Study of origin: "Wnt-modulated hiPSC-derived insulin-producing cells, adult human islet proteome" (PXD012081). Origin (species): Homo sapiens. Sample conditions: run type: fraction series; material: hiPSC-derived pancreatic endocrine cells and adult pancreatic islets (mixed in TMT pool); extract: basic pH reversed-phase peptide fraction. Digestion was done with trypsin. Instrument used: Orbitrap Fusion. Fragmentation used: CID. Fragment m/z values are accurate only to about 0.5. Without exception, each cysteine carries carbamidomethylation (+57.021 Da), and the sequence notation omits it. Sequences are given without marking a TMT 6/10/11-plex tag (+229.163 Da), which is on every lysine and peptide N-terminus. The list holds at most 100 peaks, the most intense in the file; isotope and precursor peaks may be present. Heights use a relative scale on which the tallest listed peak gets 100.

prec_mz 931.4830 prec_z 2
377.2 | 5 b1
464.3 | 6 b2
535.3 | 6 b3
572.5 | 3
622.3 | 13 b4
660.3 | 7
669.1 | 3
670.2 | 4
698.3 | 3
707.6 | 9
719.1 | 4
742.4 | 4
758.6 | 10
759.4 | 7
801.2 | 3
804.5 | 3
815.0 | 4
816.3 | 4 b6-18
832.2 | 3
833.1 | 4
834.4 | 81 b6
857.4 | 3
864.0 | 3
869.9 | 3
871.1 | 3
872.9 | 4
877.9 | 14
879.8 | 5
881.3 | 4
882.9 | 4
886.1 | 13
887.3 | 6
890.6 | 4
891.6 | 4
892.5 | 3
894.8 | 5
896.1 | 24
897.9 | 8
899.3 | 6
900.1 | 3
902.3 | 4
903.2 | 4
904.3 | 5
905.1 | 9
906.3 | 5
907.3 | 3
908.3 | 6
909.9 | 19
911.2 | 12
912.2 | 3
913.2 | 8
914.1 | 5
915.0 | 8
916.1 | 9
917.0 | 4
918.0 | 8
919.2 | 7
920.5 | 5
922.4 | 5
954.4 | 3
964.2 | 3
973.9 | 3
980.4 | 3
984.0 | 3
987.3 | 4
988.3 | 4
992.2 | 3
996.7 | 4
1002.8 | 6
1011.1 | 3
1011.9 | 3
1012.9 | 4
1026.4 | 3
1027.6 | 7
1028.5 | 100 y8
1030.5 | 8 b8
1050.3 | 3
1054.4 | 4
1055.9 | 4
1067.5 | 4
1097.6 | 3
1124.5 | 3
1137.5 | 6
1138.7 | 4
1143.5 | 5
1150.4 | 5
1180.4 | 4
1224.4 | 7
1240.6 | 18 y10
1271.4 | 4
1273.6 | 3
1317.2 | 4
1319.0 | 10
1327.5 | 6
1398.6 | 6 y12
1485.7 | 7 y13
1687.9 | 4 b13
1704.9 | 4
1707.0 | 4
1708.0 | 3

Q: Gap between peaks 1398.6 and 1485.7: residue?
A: That is a gap of 87.1, so it matches serine (S) (residue mass 87.0).

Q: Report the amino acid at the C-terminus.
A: Arginine, symbol R.

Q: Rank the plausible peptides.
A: FSASPDPVLQWTER
Reliability: confident

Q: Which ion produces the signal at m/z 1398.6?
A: That's y12 at m/z 1398.6, in other words the last 12 residues (ASPDPVLQWTER), charge 1+.